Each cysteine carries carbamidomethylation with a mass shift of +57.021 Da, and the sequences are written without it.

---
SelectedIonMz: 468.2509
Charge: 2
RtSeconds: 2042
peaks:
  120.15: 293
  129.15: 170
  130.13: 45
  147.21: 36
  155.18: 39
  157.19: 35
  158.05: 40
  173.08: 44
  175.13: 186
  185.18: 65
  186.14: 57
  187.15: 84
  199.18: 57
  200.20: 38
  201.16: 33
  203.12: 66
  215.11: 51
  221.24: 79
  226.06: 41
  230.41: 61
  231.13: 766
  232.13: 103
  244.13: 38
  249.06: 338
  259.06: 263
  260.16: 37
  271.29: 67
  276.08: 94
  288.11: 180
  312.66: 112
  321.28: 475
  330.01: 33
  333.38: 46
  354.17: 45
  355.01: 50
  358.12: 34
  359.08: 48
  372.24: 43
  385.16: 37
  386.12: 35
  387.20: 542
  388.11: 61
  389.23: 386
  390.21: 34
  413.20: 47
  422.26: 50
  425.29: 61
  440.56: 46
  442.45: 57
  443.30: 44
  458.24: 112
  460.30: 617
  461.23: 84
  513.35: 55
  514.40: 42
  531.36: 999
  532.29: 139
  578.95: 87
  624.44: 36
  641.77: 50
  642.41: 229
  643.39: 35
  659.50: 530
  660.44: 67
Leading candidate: EFQAATLR - 99%
Mods: none | Chemical formula: C41H66N12O13 | Precursor error: +0.0 ppm | Bond coverage: 6 of 7 | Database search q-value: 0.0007 | Precursor neutral mass: 934.487 Da
Fragment ions:
120.15	Imm-F
158.05	y1-NH3
175.13	y1
231.13	y4 2+
249.06	a2
259.06	b2-H2O
288.11	y2
372.24	y3-NH3
387.20	b3-H2O
389.23	y3
390.21	y3 M+1
458.24	b4-H2O
460.30	y4
461.23	y4 M+1
513.35	y5-H2O
531.36	y5
532.29	y5 M+1
642.41	y6-NH3
643.39	y6-NH3 M+1
659.50	y6
660.44	y6 M+1

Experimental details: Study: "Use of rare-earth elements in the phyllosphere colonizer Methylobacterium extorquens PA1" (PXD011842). Sample source (organism): Methylorubrum extorquens PA1. Sample details: strain: PA1; material: bacterial cells. The proteins were cleaved with trypsin. Instrument: Orbitrap Fusion (fragmentation by HCD). The fragment scans are low resolution (about ±0.5 m/z).